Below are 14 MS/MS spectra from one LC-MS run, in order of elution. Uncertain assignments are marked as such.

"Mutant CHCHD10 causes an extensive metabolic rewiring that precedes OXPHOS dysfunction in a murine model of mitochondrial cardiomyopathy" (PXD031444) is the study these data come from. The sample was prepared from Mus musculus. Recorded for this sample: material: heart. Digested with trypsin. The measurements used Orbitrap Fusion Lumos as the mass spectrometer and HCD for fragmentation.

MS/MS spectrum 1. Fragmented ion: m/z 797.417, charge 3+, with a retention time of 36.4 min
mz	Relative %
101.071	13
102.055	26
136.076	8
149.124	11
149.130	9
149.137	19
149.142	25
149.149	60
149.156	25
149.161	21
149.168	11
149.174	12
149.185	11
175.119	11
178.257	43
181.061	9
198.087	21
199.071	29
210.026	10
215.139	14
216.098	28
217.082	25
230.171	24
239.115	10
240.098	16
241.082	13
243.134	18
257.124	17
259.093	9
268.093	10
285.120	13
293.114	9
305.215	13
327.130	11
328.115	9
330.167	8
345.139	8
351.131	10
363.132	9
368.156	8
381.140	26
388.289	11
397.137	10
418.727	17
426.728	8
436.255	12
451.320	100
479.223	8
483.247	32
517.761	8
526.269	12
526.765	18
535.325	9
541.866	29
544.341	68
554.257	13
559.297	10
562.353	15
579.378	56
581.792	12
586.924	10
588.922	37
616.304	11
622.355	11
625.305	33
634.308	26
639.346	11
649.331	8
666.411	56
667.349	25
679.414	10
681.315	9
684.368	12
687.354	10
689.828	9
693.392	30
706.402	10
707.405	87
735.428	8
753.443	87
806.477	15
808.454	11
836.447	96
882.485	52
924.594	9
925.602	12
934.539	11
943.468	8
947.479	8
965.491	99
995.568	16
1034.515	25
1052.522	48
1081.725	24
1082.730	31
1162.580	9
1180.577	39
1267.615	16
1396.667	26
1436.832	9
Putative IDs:
#1 [+304.2071]-MVSALQQQQQQQQQQQR selected as M+1 - 80%
Fragment ions:
175.119,y1
559.297,y4
687.354,y5
943.468,y7
436.255,b1
535.325,b2
622.355,b3
693.392,b4
806.477,b5
934.539,b6
101.071,Imm-Q
305.215,intact tag

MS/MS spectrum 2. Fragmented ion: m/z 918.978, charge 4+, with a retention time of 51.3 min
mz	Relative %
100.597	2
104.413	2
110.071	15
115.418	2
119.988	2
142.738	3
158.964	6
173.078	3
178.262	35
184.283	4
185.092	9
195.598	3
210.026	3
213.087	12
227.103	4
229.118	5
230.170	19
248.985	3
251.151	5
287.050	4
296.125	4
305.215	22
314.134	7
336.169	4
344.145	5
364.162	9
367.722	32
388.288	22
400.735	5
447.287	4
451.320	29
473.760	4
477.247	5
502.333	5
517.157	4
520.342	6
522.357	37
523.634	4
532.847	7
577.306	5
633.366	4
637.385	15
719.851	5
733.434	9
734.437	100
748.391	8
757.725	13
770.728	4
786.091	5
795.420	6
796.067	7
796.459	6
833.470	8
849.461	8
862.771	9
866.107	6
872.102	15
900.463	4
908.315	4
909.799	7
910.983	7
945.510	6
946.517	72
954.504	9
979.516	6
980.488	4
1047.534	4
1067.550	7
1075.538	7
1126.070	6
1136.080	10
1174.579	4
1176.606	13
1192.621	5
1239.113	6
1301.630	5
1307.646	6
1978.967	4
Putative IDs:
#1 IDDPTDSK[+304.2071]PEDWDK[+304.2071]PEHIPDPDAK[+304.2071] - 99%
Residues the ladder does not order: I1-D2, P4-K8, P9-K14, P15-E16
Fragment ions:
451.320,y1
522.357,y2
637.385,y3
734.437,y4
367.722,y4++
849.461,y5
946.517,y6
473.760,y6++
229.118,b2
344.145,b3
1176.606,b8
1126.070,b14++
1239.113,b16++
1307.646,b17++
872.102,b17+++
909.799,b18+++
980.488,b20+++
185.092,int. DP-CO
213.087,int. DP
227.103,int. PE
251.151,int. HI
296.125,int. DPT-H2O
314.134,int. DPT
364.162,int. PEH
477.247,int. PEHI
502.333,int. SK[+304.2071]-H2O
520.342,int. SK[+304.2071]
796.459,int. K[+304.2071]PEH
833.470,int. PTDSK[+304.2071]
1075.538,int. PEDWDK[+304.2071]
110.071,Imm-H
305.215,intact tag

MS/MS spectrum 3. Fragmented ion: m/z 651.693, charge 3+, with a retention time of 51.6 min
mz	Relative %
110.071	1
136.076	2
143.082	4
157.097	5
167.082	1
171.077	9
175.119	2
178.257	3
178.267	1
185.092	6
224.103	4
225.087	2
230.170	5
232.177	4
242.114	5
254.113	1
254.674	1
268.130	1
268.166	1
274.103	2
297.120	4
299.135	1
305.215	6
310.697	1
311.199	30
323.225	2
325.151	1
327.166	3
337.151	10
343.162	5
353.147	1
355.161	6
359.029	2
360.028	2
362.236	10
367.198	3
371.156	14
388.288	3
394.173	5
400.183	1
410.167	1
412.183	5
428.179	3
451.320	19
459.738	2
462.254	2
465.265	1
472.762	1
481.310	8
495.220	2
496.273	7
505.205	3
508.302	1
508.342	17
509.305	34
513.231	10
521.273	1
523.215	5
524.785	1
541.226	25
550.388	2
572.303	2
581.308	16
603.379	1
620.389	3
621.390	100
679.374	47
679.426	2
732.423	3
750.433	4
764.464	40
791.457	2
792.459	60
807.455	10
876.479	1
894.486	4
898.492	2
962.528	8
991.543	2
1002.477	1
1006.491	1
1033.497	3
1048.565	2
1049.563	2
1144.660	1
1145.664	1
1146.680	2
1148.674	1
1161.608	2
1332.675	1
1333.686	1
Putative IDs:
#1 [+304.2071]-GFP[+15.9949]GLP[+15.9949]GPSGEP[+15.9949]GK[+304.2071] - 75%
Fragment ions:
451.320,y1
508.342,y2
254.674,y2++
621.390,y3
311.199,y3++
750.433,y4
807.455,y5
894.486,y6
991.543,y7
496.273,y7++
1048.565,y8
524.785,y8++
1161.608,y9
581.308,y9++
362.236,b1
509.305,b2
679.374,b4
792.459,b5
962.528,b7
1332.675,b11
603.379,y3-H2O
732.423,y4-H2O
876.479,y6-H2O
572.303,y9-H2O++
481.310,a2
764.464,a5
143.082,int. P[+15.9949]G-CO
157.097,int. PS-CO
167.082,int. PS-H2O
171.077,int. P[+15.9949]G
185.092,int. PS
224.103,int. GPS-H2O
242.114,int. GPS
268.130,int. P[+15.9949]GP
274.103,int. SGE
299.135,int. GPSG
355.161,int. P[+15.9949]GPS
371.156,int. PSGE
412.183,int. P[+15.9949]GPSG
541.226,int. P[+15.9949]GPSGE
305.215,intact tag
1049.563,y8 iso1
1333.686,b11 iso1

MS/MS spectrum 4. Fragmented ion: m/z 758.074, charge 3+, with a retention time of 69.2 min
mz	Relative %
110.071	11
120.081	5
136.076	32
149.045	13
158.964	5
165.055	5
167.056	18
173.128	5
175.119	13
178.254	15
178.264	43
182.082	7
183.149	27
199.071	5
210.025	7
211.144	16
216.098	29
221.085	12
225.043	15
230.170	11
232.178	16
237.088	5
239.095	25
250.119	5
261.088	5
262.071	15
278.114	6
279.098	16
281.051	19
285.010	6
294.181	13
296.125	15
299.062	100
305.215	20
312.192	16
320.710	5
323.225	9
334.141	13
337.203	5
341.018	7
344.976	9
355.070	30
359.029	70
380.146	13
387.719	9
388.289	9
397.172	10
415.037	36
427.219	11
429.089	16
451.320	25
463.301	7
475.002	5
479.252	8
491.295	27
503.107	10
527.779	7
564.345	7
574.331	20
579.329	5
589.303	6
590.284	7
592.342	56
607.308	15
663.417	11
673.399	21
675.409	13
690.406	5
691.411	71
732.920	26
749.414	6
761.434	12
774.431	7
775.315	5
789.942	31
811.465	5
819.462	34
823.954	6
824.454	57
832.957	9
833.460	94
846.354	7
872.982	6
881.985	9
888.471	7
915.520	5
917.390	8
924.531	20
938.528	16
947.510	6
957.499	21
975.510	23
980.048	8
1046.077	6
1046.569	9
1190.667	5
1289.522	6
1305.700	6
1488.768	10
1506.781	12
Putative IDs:
#1 [+304.2071]-WTVPEK[+304.2071]DGGSPITNY - 99%
Cleavage: one end was not made by the enzyme | Residues the ladder does not order: P4-K6
Fragment ions:
182.082,y1
296.125,y2
397.172,y3
607.308,y5
491.295,b1
592.342,b2
691.411,b3
675.409,b6++
732.920,b7++
761.434,b8++
789.942,b9++
833.460,b10++
881.985,b11++
938.528,b12++
1046.077,b14++
278.114,y2-H2O
279.098,y2-NH3
380.146,y3-NH3
589.303,y5-H2O
590.284,y5-NH3
574.331,b2-H2O
673.399,b3-H2O
824.454,b10-H2O++
872.982,b11-H2O++
980.048,b13-H2O++
463.301,a1
564.345,a2
663.417,a3
294.181,int. PIT-H2O
312.192,int. PIT
427.219,int. TVPE
774.431,int. PEK[+304.2071]D
888.471,int. PEK[+304.2071]DGG
136.076,Imm-Y
305.215,intact tag

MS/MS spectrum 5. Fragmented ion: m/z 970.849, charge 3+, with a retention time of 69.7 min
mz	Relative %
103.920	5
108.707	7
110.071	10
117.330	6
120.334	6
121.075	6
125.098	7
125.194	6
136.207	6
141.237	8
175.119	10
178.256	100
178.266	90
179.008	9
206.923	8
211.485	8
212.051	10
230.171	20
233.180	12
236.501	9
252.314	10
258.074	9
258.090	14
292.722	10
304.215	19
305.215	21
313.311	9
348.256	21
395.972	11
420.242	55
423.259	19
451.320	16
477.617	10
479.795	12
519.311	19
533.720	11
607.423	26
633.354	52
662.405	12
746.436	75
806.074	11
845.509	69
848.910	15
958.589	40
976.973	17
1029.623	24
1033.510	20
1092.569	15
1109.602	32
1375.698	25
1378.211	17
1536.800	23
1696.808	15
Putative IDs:
#1 [+304.2071]-DVGGIVLANAC[+57.0215]GPC[+57.0215]IGQW[+15.9949]DRK[+304.2071] - 70%
Fragment ions:
451.320,y1
607.423,y2
304.215,y2++
1109.602,y6
1536.800,y10
1696.808,y11
848.910,y11++
976.973,y14++
1033.510,y15++
420.242,b1
519.311,b2
633.354,b4
746.436,b5
845.509,b6
958.589,b7
1029.623,b8
1092.569,y6-NH3
258.090,int. PC[+57.0215]
305.215,intact tag

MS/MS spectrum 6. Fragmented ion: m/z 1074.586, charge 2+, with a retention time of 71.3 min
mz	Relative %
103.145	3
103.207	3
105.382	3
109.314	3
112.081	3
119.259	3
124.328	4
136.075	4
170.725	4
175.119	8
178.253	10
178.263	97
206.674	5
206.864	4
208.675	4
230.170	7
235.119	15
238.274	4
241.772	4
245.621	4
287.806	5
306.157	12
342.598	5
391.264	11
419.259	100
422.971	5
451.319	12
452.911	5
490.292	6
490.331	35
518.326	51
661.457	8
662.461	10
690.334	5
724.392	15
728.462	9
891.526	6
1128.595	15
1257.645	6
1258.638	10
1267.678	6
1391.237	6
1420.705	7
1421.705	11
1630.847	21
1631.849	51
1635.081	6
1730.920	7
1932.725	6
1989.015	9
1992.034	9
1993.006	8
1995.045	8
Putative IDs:
#1 [+304.2071]-NVPIYEGYALPHAIMR - 99%
Cleavage: one end was not made by the enzyme | Residues the ladder does not order: P3-I4, G7-L10, P11-I14
Fragment ions:
175.119,y1
306.157,y2
724.392,y6
1128.595,y10
1257.645,y11
1420.705,y12
1630.847,y14
419.259,b1
518.326,b2
728.462,b4
891.526,b5
391.264,a1
490.331,a2
235.119,int. PH
136.075,Imm-Y
1421.705,y12 iso1

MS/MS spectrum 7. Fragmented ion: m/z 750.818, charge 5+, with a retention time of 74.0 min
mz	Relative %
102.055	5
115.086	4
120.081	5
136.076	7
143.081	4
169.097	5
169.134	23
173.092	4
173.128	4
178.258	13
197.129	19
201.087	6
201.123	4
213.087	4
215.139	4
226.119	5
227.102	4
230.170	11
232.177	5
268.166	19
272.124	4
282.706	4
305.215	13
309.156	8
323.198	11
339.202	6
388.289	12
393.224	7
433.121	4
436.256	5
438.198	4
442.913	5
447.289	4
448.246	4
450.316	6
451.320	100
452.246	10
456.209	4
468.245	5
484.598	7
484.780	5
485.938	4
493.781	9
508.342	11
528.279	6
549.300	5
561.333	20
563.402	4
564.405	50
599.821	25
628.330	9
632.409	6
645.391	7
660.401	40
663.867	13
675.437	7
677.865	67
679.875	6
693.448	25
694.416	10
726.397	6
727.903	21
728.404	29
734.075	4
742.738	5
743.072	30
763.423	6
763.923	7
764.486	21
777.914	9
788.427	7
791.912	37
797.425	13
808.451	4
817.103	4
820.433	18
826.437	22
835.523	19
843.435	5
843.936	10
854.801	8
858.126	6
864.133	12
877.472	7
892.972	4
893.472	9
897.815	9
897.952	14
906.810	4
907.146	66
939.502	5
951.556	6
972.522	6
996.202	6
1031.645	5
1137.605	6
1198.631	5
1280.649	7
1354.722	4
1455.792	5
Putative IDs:
#1 [+304.2071]-MSHLGRPDGVPMPDK[+304.2071]YSLEPVAAELK[+304.2071] - 99%
Cleavage: one end was not made by the enzyme | Residues the ladder does not order: S2-R6, P7-D8, P13-D14
Fragment ions:
451.320,y1
564.405,y2
282.706,y2++
693.448,y3
764.486,y4
835.523,y5
1031.645,y7
436.256,b1
493.781,b6++
1198.631,b8
599.821,b8++
628.330,b9++
1354.722,b10
677.865,b10++
452.246,b10+++
726.397,b11++
484.598,b11+++
791.912,b12++
528.279,b12+++
897.952,b14++
743.072,b15+++
797.425,b16+++
826.437,b17+++
864.133,b18+++
907.146,b19+++
939.502,b20+++
972.522,b21+++
996.202,b22+++
675.437,y3-H2O
484.780,b6-H2O++
115.086,int. AA-CO
143.081,int. AA
169.134,int. VP-CO
173.092,int. AE-CO
173.128,int. SL-CO
197.129,int. VP
201.087,int. AE
201.123,int. SL
213.087,int. PD
227.102,int. EP
268.166,int. PVA
272.124,int. DGV
339.202,int. PVAA
468.245,int. PVAAE
645.391,int. PDK[+304.2071]
808.451,int. PDK[+304.2071]Y
102.055,Imm-E
136.076,Imm-Y
305.215,intact tag

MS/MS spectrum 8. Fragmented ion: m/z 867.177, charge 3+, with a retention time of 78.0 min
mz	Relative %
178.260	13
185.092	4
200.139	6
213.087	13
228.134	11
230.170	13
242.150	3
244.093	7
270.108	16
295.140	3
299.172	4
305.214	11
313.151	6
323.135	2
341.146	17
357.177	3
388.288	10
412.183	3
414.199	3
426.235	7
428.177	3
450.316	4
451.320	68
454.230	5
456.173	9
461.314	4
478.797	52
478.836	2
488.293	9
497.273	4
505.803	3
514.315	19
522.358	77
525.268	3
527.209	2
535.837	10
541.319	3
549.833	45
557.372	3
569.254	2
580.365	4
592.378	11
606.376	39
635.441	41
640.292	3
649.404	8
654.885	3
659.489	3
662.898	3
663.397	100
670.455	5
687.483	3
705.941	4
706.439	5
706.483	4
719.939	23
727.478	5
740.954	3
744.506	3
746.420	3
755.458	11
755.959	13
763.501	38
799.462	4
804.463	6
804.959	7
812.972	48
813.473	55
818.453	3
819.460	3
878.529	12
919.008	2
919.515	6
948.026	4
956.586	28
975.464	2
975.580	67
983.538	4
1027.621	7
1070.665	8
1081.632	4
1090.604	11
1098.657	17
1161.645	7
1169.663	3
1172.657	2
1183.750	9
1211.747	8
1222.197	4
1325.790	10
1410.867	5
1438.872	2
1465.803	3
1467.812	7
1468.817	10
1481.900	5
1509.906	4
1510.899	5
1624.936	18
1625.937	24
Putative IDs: unassigned

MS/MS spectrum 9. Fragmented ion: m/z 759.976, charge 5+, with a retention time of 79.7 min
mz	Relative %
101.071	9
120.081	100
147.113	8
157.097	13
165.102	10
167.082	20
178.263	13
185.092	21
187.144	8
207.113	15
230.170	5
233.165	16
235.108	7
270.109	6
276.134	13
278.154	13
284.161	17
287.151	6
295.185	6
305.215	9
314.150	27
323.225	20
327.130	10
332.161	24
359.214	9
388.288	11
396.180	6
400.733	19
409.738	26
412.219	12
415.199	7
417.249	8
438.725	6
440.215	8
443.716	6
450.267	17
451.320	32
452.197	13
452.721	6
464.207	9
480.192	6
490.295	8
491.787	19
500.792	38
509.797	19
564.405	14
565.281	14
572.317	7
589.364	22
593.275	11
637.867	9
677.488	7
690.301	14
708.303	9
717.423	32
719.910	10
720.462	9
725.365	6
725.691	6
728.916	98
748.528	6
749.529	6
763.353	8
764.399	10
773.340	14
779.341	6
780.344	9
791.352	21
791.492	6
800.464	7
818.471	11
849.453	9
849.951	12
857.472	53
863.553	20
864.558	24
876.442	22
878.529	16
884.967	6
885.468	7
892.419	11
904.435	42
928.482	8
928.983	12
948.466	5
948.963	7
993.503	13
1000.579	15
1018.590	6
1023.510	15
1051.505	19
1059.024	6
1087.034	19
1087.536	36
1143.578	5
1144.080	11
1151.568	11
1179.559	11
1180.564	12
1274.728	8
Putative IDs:
#1 FRC[+57.0215]PETLFQPSFIGMESAGIHETTYNSIMK[+304.2071] - 90%
Residues the ladder does not order: F1-C3, P4-E5, P10-F12, G14-E16, G19-I20, H21-M29
Fragment ions:
451.320,y1
764.399,y10++
849.453,y12++
884.967,y13++
928.482,y14++
1087.034,y17++
1143.578,y18++
464.207,b3
690.301,b5
791.352,b6
396.180,b6++
904.435,b7
452.721,b7++
1051.505,b8
1179.559,b9
287.151,b2-NH3
773.340,b6-H2O
443.716,b7-H2O++
763.353,a6
876.442,a7
1023.510,a8
1151.568,a9
314.150,int. PSF-H2O
332.161,int. PSF
101.071,Imm-Q
120.081,Imm-F
305.215,intact tag
849.951,y12++ iso1
885.468,y13++ iso1
928.983,y14++ iso1
1087.536,y17++ iso1
1144.080,y18++ iso1
1180.564,b9 iso1

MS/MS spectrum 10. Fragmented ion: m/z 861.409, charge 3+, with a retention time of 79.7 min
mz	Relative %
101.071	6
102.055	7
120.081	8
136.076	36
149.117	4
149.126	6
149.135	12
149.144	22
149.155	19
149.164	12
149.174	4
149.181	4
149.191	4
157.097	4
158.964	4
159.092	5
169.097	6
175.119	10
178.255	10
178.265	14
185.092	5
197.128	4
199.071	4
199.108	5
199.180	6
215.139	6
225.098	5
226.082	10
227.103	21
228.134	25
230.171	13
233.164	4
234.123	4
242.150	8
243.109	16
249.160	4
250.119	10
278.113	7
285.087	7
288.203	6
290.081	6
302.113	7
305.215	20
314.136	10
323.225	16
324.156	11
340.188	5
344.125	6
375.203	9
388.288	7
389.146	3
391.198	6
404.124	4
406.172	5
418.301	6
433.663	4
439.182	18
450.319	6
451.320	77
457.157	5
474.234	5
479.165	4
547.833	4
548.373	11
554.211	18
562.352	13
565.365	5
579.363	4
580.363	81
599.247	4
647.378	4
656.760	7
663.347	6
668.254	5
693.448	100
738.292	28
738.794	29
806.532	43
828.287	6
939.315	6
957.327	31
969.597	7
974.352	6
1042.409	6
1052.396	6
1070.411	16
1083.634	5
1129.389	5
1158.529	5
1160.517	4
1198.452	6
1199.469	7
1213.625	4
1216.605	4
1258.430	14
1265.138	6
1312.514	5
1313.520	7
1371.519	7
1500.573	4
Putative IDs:
#1 WDPPEDDGGC[+57.0215]EIQNYILEK[+304.2071] - 99%
Residues the ladder does not order: W1-D2, P3-C10
Fragment ions:
451.320,y1
580.363,y2
693.448,y3
806.532,y4
969.597,y5
1083.634,y6
302.113,b2
1129.389,b10
1258.430,b11
1371.519,b12
562.352,y2-H2O
324.156,int. PPE
391.198,int. NYI
404.124,int. GGC[+57.0215]E
406.172,int. QNY
439.182,int. DPPE
457.157,int. PEDD
554.211,int. PPEDD
101.071,Imm-Q
102.055,Imm-E
136.076,Imm-Y
159.092,Imm-W
305.215,intact tag

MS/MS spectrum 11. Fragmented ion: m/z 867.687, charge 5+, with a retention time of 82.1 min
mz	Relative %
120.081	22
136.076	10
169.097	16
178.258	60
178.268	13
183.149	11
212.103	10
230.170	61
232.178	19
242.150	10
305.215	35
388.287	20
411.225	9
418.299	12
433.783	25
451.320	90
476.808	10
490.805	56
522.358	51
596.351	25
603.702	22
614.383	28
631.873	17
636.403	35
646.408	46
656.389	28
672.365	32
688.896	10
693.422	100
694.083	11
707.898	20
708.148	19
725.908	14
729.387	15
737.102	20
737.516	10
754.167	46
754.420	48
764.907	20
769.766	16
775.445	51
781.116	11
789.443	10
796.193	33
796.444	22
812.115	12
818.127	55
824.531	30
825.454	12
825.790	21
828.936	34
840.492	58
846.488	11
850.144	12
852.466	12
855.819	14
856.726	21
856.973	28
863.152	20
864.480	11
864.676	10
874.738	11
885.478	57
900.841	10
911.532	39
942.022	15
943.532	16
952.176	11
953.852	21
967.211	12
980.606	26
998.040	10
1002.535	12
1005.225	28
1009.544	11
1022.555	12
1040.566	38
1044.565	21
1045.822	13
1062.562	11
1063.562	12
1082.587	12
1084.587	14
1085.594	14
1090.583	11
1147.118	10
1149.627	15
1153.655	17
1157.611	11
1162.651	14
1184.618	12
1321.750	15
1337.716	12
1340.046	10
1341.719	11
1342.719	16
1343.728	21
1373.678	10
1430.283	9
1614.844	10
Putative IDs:
#1 [+304.2071]-K[+304.2071]ENPNANK[+304.2071]GTLEDQIIQANPALEAFGNAK[+304.2071] and a sodium ion in place of a proton (+21.982 Da), position not fixed by the fragments - 90%
Fragment ions:
451.320,y1
522.358,y2
636.403,y3
693.422,y4
840.492,y5
911.532,y6
1062.562,y7
1343.728,y10
672.365,y10++
729.387,y11++
764.907,y12++
828.936,y13++
885.478,y14++
942.022,y15++
1063.562,y17++
1184.618,y19++
737.516,b1
433.783,b2++
980.606,b3
490.805,b3++
596.351,b5++
631.873,b6++
688.896,b7++
603.702,b8+++
656.389,b10+++
694.083,b11+++
737.102,b12+++
1162.651,b13++
775.445,b13+++
818.127,b14+++
855.819,b15+++
1153.655,b13-H2O++
169.097,int. PA
212.103,int. NP
242.150,int. QI
120.081,Imm-F
305.215,intact tag

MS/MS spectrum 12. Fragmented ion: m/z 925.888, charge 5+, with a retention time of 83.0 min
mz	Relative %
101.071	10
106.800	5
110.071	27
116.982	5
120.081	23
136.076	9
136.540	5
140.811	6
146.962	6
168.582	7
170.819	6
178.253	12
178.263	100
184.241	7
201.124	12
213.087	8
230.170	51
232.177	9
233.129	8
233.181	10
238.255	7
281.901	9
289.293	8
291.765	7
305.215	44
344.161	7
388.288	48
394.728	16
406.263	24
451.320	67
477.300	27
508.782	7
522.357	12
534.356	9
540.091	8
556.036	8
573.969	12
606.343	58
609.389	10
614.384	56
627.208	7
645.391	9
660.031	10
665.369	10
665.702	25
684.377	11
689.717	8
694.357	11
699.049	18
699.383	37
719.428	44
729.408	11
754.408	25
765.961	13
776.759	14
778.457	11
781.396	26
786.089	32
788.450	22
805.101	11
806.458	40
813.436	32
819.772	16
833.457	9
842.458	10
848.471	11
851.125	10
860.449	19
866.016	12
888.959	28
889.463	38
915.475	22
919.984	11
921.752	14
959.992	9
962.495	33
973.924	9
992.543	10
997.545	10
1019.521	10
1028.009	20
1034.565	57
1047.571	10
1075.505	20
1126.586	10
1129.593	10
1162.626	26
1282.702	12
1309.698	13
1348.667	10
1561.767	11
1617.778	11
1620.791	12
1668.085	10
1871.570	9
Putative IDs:
#1 [+304.2071]-TAELSLDQFHDK[+304.2071]TPYTIMFGPDK[+304.2071]C[+57.0215]GEDYK[+304.2071] selected as M+2 - 99%
Residues the ladder does not order: L6-D7, H10-D11, P14-I17, P21-D22, G25-E26
Fragment ions:
451.320,y1
614.384,y2
729.408,y3
915.475,y5
1075.505,y6
754.408,y7++
860.449,y9++
573.969,y9+++
888.959,y10++
962.495,y11++
1028.009,y12++
406.263,b1
477.300,b2
606.343,b3
719.428,b4
806.458,b5
1034.565,b7
1162.626,b8
1309.698,b9
781.396,b11++
997.545,b12++
665.369,b12+++
699.049,b13+++
788.450,b5-H2O
201.124,int. LS
213.087,int. PD
534.356,int. K[+304.2071]T
645.391,int. PDK[+304.2071]
101.071,Imm-Q
110.071,Imm-H
120.081,Imm-F
136.076,Imm-Y
305.215,intact tag
665.702,b12+++ iso1
699.383,b13+++ iso1
889.463,y10++ iso1

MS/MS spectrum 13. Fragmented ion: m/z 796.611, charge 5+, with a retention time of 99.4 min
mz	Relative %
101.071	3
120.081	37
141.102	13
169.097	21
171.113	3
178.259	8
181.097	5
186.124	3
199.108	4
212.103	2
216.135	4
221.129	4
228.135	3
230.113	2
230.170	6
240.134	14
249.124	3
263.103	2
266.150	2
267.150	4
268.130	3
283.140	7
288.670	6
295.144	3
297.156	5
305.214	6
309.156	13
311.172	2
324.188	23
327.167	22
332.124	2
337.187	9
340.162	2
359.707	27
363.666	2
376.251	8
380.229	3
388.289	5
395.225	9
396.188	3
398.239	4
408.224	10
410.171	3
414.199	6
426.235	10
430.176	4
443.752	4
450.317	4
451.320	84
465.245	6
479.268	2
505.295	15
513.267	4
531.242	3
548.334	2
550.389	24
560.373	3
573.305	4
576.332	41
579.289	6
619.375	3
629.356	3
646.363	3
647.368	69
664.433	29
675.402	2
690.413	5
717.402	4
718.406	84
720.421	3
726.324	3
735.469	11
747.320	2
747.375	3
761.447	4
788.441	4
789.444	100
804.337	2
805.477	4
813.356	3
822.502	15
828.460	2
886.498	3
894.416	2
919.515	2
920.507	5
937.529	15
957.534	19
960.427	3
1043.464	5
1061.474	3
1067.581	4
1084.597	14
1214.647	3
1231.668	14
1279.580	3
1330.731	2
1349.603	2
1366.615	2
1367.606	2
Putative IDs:
#1 [+304.2071]-AEAAAAPAPAAGP[+15.9949]GQMSFTFASPTQVFFDSANVK[+304.2071] - 55%
#2 [+304.2071]-AEAAAAPAPAAGPGQM[+15.9949]SFTFASPTQVFFDSANVK[+304.2071] - 35%
These differ only in where the modification sits.
Fragment ions for the leading candidate:
451.320,y1
550.389,y2
664.433,y3
735.469,y4
822.502,y5
937.529,y6
1084.597,y7
1231.668,y8
1330.731,y9
376.251,b1
505.295,b2
576.332,b3
647.368,b4
718.406,b5
789.444,b6
886.498,b7
957.534,b8
805.477,y5-NH3
919.515,y6-H2O
920.507,y6-NH3
1214.647,y8-NH3
629.356,b4-H2O
548.334,a3
619.375,a4
690.413,a5
761.447,a6
141.102,int. AP-CO
169.097,int. AP
171.113,int. PT-CO
181.097,int. PT-H2O
199.108,int. PT
212.103,int. TQ-H2O
221.129,int. FT-CO
228.135,int. QV
230.113,int. TQ
240.134,int. AAP
249.124,int. FT
263.103,int. FD
266.150,int. PAP
267.150,int. FF-CO
295.144,int. FF
297.156,int. PAAG
309.156,int. PTQ-H2O
311.172,int. AAAP
327.167,int. PTQ
337.187,int. APAP
408.224,int. PAPAA
410.171,int. FFD
414.199,int. SPTQ
426.235,int. PTQV
430.176,int. P[+15.9949]GQM
465.245,int. PAPAAG
573.305,int. PTQVF
101.071,Imm-Q
120.081,Imm-F
305.214,intact tag

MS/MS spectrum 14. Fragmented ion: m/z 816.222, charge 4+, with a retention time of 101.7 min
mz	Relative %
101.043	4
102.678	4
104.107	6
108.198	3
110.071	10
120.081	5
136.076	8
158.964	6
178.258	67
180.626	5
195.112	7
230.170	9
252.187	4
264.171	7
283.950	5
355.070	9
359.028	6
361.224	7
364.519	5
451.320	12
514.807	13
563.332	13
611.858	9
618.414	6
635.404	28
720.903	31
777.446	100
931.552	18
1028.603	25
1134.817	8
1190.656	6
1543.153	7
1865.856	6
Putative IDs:
#1 [+304.2071]-SLISDLEQLHLPPPPPPPPPQAPSK[+304.2071] selected as M+1 - 90%
Residues the ladder does not order: S1-I3, S4-Q8, L9-H10, P20-A22, P23-S24
Fragment ions:
451.320,y1
635.404,y3
931.552,y6
1028.603,y7
514.807,y7++
563.332,y8++
611.858,y9++
618.414,b3
1190.656,b8
720.903,b10++
777.446,b11++
195.112,int. PP
110.071,Imm-H